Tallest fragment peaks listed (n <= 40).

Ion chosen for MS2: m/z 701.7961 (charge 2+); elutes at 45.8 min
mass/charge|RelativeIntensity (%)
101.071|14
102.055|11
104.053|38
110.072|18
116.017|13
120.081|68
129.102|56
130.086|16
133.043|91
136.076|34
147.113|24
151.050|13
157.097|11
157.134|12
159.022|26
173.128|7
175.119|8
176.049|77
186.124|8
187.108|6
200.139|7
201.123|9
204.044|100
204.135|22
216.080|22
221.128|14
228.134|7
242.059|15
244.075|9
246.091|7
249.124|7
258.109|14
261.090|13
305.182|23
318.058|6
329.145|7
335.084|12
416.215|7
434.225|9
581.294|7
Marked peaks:
* 147.113 = y1 +K
* 204.135 = y2 +G
* 305.182 = y3 +T
* 434.225 = y4 +E
* 581.294 = y5 +F
* 204.044 = b1 +(+43.01)-C(+57.02)
* 335.084 = b2 +M
* 129.102 = y1-H2O
* 130.086 = y1-NH3
* 186.124 = y2-H2O
* 187.108 = y2-NH3
* 416.215 = y4-H2O
* 176.049 = a1
* 200.139 = int. NL-CO
* 228.134 = int. NL
* 246.091 = int. MN
* 261.090 = int. ME
* 102.055 = Imm-E
* 104.053 = Imm-M
* 120.081 = Imm-F
* 133.043 = Imm-C(cam)
Possible sequences:
  (+43.01)-C(+57.02)MEMNLFETGK [probable, 90%]
PTMs: carbamylation on the N-terminus and carbamidomethylation on C1; Molecular formula: C57H91N15O20S3; Calculated monoisotopic mass: 1401.5727 Da; Observed mass: 1401.578 Da; Residues whose order the peaks leave open: E3-L6

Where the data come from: The digesting enzyme was trypsin. The fragmentation method was HCD, and the measurements were made on Q Exactive.